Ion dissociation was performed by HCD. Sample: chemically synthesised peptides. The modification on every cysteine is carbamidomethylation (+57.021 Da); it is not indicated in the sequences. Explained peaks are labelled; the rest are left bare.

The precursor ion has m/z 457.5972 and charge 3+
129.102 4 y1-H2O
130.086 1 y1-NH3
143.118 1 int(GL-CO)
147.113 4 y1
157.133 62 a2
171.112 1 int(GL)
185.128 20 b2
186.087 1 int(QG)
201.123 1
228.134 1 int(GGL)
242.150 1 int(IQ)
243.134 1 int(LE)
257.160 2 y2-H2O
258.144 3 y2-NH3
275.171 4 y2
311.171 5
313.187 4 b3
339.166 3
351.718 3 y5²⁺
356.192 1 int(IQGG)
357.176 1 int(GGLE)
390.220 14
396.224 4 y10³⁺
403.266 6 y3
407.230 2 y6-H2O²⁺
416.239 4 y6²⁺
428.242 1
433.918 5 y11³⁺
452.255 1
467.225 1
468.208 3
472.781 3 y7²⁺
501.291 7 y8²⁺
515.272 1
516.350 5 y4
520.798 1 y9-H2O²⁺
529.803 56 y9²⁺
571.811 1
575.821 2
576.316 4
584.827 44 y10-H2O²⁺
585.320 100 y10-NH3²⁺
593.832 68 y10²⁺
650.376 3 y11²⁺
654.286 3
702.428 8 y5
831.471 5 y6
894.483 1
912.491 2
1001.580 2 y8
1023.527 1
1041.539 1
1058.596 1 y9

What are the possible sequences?
1. AIQGGLEWLKQK, probability 99%